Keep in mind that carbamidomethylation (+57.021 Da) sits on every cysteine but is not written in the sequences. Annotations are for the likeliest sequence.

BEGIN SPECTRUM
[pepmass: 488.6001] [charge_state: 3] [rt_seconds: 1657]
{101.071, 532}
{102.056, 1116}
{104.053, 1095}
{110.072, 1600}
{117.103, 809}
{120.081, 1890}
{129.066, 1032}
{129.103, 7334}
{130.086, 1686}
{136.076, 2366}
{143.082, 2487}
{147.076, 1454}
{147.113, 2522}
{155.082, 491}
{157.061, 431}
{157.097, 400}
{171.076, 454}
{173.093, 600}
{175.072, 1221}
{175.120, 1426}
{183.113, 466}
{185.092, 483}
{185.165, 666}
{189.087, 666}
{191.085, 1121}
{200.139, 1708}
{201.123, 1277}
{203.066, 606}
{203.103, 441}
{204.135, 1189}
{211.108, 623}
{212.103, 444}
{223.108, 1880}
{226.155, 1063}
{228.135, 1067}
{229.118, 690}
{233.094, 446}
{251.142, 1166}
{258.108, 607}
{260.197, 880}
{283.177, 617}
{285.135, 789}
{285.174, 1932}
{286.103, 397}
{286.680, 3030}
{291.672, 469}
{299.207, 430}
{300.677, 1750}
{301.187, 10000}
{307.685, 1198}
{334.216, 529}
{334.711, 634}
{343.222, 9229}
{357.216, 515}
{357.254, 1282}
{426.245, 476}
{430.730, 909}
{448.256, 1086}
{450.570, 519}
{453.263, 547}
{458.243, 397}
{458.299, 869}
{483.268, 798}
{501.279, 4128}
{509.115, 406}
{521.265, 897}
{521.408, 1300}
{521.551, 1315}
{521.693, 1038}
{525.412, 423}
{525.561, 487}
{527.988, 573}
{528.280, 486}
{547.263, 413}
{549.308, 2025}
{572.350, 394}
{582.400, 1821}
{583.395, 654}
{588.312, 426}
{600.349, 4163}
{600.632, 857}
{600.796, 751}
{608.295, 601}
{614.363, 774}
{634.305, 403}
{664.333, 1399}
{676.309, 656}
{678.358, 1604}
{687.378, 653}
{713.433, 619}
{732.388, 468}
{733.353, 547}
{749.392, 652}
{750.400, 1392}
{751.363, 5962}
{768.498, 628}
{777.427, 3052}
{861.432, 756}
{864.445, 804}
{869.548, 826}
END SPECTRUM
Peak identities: 147.113 y1, 204.135 y2, 301.187 y3, 448.256 y4, 549.308 y5, 664.333 y6, 751.363 y7, 864.445 y8, 501.279 b4, 251.142 b4 2+, 600.349 b5, 300.677 b5 2+, 713.433 b6, 357.216 b6 2+, 458.243 b8 2+, 129.103 y1-H2O, 130.086 y1-NH3, 283.177 y3-H2O, 733.353 y7-H2O, 483.268 b4-H2O, 291.672 b5-H2O 2+, 572.350 a5, 120.081 F immonium
Putative IDs: {"RKTDVISDTFPGK": "99%"}
Mods: none
Elemental formula: C64H106N18O21
Bond coverage: 9 of 12
Protein: Uncharacterized protein KIAA1671 (KIAA1671, Q9BY89)
Protein positions: 1177-1189
Neutral mass: 1462.778 Da
Order not fixed by the main ion series: R1-D4

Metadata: Sample: Homo sapiens. Protein digestion was performed with trypsin. The fragmentation method was HCD.